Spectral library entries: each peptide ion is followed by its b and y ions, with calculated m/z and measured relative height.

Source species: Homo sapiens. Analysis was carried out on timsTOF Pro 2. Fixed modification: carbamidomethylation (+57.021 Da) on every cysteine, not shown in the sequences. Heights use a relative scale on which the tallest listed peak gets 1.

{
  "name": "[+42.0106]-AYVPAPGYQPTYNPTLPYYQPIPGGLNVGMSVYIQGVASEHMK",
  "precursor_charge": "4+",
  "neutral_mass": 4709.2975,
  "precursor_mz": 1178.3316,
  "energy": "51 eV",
  "ms2": [[277.1183, 0.64, "b2"], [376.1867, 1.00, "b3"], [473.2395, 0.64, "b4"], [544.2766, 0.48, "b5"], [550.2819, 0.53, "y10++"], [702.3239, 0.64, "y6"], [858.4138, 0.43, "y8"], [986.4724, 0.35, "y9"], [1087.5403, 0.46, "y21++"], [1099.5564, 0.17, "y10"], [1192.6086, 0.65, "y23++"], [1256.6379, 0.40, "y24++"], [1338.1697, 0.45, "y25++"], [1361.6882, 0.12, "y12"], [1468.2277, 0.33, "y27++"], [1524.7698, 0.27, "y28++"]]
}

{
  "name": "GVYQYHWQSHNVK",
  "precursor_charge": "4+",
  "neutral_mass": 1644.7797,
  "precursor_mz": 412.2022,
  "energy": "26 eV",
  "ms2": [[360.2242, 0.52, "y3"], [518.2596, 1.00, "y8++"], [584.3151, 0.60, "y5"], [663.8206, 0.48, "y10++"], [712.3737, 0.62, "y6"], [750.3444, 0.35, "b12++"], [898.4530, 0.51, "y7"]]
}

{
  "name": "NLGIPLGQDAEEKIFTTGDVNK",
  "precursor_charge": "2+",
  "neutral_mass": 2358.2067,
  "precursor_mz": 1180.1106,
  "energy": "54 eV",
  "ms2": [[285.1557, 0.74, "b3"], [532.2725, 1.00, "y5"], [633.3203, 0.35, "y6"], [734.3679, 0.51, "y7"], [881.4363, 0.50, "y8"], [1108.5634, 0.58, "b11"], [1122.6154, 0.39, "y10"], [1365.7009, 0.30, "b13"], [1451.7377, 0.30, "y13"]]
}

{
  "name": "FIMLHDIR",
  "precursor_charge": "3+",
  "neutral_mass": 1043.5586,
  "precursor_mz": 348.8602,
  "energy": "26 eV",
  "ms2": [[270.6481, 0.34, "y4++"], [288.2030, 0.66, "y2"], [327.1901, 0.43, "y5++"], [379.1887, 0.03, "b6++"], [403.2299, 1.00, "y3"], [540.2889, 0.43, "y4"], [653.3729, 0.24, "y5"], [784.4134, 0.39, "y6"]]
}

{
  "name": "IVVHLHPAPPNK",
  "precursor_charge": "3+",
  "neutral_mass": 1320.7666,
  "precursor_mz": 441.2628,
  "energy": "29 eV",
  "ms2": [[350.2187, 1.00, "b6++"], [358.2085, 0.47, "y3"], [437.2507, 0.27, "y8++"], [449.2871, 0.42, "b4"], [455.2613, 0.77, "y4"], [505.7802, 0.17, "y9++"], [526.2984, 0.37, "y5"], [562.3712, 0.59, "b5"], [604.8486, 0.62, "y11++"], [623.3511, 0.97, "y6"], [699.4301, 0.79, "b6"], [760.4100, 0.29, "y7"], [867.5200, 0.31, "b8"], [873.4941, 0.28, "y8"]]
}

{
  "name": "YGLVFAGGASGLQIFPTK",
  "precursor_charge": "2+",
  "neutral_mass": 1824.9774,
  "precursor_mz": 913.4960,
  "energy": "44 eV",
  "ms2": [[334.1761, 0.73, "b3"], [345.2133, 1.00, "y3"], [433.2445, 0.97, "b4"], [492.2816, 0.49, "y4"], [580.3130, 0.65, "b5"], [605.3657, 0.71, "y5"], [651.3501, 0.55, "b6"], [708.3715, 0.95, "b7"], [733.4243, 0.23, "y6"], [846.5084, 0.56, "y7"], [903.5298, 0.36, "y8"], [923.4622, 0.60, "b10"], [980.4836, 0.43, "b11"], [990.5619, 0.38, "y9"], [1061.5990, 0.46, "y10"], [1093.5676, 0.50, "b12"], [1118.6205, 0.40, "y11"], [1175.6418, 0.35, "y12"], [1246.6790, 0.69, "y13"], [1393.7474, 0.31, "y14"]]
}

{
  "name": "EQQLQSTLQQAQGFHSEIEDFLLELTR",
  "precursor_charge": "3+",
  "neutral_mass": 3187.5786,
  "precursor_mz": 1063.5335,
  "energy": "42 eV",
  "ms2": [[258.1085, 0.35, "b2"], [386.1670, 0.62, "b3"], [389.2507, 0.38, "y3"], [499.2511, 0.87, "b4"], [518.2933, 0.33, "y4"], [627.3097, 0.65, "b5"], [631.3774, 0.20, "y5"], [714.3417, 0.60, "b6"], [744.4614, 0.29, "y6"], [801.4121, 0.51, "y13++"], [815.3894, 0.37, "b7"], [891.5298, 0.27, "y7"], [903.4570, 0.61, "y15++"], [928.4734, 0.26, "b8"], [967.4863, 0.50, "y16++"], [970.9585, 0.37, "b17++"], [1003.0049, 0.68, "y17++"], [1006.5568, 0.28, "y8"], [1027.5005, 0.27, "b18++"], [1056.5320, 0.16, "b9"], [1067.0342, 0.53, "y18++"], [1092.0219, 0.27, "b19++"], [1131.0635, 1.00, "y19++"], [1135.5994, 0.05, "y9"], [1184.5906, 0.31, "b10"], [1187.6055, 0.34, "y20++"], [1238.1294, 0.34, "y21++"], [1248.6835, 0.29, "y10"], [1255.6277, 0.21, "b11"], [1281.6454, 0.69, "y22++"], [1345.6747, 0.40, "y23++"], [1383.6863, 0.21, "b12"], [1402.2167, 0.27, "y24++"], [1440.7078, 0.04, "b13"], [1464.7581, 0.19, "y12"], [1466.2460, 0.23, "y25++"]]
}